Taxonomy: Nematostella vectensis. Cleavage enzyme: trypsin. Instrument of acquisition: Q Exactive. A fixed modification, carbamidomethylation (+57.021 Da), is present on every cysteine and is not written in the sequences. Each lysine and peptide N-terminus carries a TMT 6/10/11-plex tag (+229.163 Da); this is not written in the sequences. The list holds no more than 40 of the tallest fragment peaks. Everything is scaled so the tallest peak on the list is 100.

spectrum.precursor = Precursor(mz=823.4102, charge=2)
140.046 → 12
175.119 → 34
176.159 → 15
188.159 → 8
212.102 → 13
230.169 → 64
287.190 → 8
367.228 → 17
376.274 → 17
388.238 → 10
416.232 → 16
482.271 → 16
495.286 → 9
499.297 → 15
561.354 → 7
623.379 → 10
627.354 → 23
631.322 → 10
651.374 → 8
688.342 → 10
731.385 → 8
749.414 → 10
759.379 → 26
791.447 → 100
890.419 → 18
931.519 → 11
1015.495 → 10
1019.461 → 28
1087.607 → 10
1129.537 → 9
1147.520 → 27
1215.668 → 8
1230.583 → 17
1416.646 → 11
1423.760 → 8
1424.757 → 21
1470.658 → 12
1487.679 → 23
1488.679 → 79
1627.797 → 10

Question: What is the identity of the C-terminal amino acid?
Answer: That is arginine (R).

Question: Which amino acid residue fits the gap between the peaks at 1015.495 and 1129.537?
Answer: Gap of 114.042 observed, consistent with residue mass 114.043 for asparagine (N).

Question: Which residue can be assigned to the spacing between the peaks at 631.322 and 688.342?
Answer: Gap: 57.020 | Match: glycine (G) | Residue mass: 57.021

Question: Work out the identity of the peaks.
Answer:
| m/z | ion |
|---|---|
| 175.119 | y(1) +R |
| 499.297 | y(4) +PNL |
| 627.354 | y(5) +Q |
| 1015.495 | y(9) |
| 1129.537 | y(10) +N |
| 1230.583 | y(11) +T |
| 287.190 | b(1) +G |
| 416.232 | b(2) +E |
| 631.322 | b(4) +TN |
| 688.342 | b(5) +G |
| 759.379 | b(6) +A |
| 890.419 | b(7) +M |
| 1019.461 | b(8) +E |
| 1147.520 | b(9) +Q |
| 482.271 | y(4)-NH3 |
| 388.238 | a(2) |
| 731.385 | a(6) |
| 230.169 | tag ion |

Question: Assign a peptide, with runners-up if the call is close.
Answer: {"GETNGAMEQPNLR": "99%"}

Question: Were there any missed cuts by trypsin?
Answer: None were missed.